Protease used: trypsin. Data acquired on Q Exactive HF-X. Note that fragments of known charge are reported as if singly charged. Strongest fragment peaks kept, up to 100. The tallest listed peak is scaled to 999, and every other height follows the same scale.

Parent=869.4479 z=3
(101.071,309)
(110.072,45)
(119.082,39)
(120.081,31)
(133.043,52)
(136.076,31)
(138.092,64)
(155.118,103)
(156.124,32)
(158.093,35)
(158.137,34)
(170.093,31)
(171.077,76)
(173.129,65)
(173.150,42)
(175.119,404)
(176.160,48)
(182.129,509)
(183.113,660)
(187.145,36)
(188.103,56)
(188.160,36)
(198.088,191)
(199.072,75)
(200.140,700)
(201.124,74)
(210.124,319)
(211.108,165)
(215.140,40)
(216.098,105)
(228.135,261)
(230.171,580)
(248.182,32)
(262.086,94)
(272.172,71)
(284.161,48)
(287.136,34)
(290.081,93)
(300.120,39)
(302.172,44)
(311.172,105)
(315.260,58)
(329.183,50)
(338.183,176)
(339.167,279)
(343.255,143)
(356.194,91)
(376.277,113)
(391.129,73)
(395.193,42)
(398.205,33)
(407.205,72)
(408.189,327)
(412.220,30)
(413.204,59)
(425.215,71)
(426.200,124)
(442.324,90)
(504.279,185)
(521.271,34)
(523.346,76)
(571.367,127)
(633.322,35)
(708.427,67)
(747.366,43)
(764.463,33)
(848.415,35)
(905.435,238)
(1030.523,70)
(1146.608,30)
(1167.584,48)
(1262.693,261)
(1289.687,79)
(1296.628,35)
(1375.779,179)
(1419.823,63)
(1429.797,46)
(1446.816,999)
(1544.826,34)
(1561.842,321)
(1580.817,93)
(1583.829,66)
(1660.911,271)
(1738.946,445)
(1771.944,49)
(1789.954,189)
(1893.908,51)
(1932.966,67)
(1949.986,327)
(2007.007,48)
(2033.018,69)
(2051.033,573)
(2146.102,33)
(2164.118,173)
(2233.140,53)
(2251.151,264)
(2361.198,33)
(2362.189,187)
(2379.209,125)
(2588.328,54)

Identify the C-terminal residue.
Arginine, i.e. R.

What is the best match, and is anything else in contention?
{"QVQSLTC(+57.02)EVDALK(+229.16)GTNESLER": "very strong"}

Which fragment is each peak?
y1+ = 175.119, y4+ = 504.279, y5+ = 633.322, y6+ = 747.366, y7+ = 848.415, y8+ = 905.435, y9+ = 1262.693, y10+ = 1375.779, y11+ = 1446.816, y12+ = 1561.842, y13+ = 1660.911, y14+ = 1789.954, y15+ = 1949.986, y16+ = 2051.033, y17+ = 2164.118, y18+ = 2251.151, y19+ = 2379.209, b2+ = 228.135, b3+ = 356.194, y1-NH3+ = 158.093, y2-NH3+ = 287.136, y11-NH3+ = 1429.797, y12-NH3+ = 1544.826, y14-H2O+ = 1771.944, y15-NH3+ = 1932.966, y16-H2O+ = 2033.018, y17-H2O+ = 2146.102, y18-H2O+ = 2233.140, y19-H2O+ = 2361.198, y19-NH3+ = 2362.189, b2-H2O+ = 210.124, b2-NH3+ = 211.108, b3-H2O+ = 338.183, b3-NH3+ = 339.167, b4-H2O+ = 425.215, b4-NH3+ = 426.200, a1+ = 101.071, a2+ = 200.140, int(SL-CO) = 173.129, int(SL-H2O) = 183.113, int(LT-CO) = 187.145, int(QS-CO) = 188.103, int(QS-H2O) = 198.088, int(SL) = 201.124, int(LT) = 215.140, int(QS) = 216.098, int(TC(+57.02)) = 262.086, int(SLT-H2O) = 284.161, int(C(+57.02)E) = 290.081, int(SLT) = 302.172, int(QSL-H2O) = 311.172, int(QSL) = 329.183, int(TC(+57.02)E) = 391.129, Imm-C(cam) = 133.043, tag ion = 230.171

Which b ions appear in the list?
b2 and b3.